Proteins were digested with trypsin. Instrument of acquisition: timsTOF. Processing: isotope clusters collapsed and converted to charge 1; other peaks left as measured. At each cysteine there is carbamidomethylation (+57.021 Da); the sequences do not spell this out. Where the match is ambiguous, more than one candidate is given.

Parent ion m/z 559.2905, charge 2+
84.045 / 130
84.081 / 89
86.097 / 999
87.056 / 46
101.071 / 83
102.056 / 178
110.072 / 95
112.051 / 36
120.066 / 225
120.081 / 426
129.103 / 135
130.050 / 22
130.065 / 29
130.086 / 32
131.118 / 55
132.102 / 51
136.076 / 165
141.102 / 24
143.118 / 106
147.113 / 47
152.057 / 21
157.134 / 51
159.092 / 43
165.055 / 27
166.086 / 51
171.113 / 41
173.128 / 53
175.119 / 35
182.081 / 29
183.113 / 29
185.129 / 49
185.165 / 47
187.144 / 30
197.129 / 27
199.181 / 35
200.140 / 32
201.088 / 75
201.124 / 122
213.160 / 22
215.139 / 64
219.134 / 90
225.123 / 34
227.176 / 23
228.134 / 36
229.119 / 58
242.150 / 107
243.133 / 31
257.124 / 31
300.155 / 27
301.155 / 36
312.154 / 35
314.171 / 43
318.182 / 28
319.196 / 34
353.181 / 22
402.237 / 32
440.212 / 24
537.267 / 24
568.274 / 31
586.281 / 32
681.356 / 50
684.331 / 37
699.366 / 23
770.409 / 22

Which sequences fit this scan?
ESLQQLAEVT - 98%

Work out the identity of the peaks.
{"86.097": "immonium L/I", "120.066": "y1", "102.056": "a1", "84.045": "immonium E-H2O", "201.124": "y2-H2O", "219.134": "y2", "101.071": "immonium Q", "681.356": "b6-H2O", "314.171": "int. LAE", "312.154": "b3-H2O", "586.281": "b5", "568.274": "b5-H2O", "300.155": "int. AEV", "440.212": "b4-H2O", "699.366": "b6", "770.409": "b7"}

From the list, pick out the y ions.
y1 and y2.

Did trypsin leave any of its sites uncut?
None.

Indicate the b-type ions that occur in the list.
b5, b6 and b7.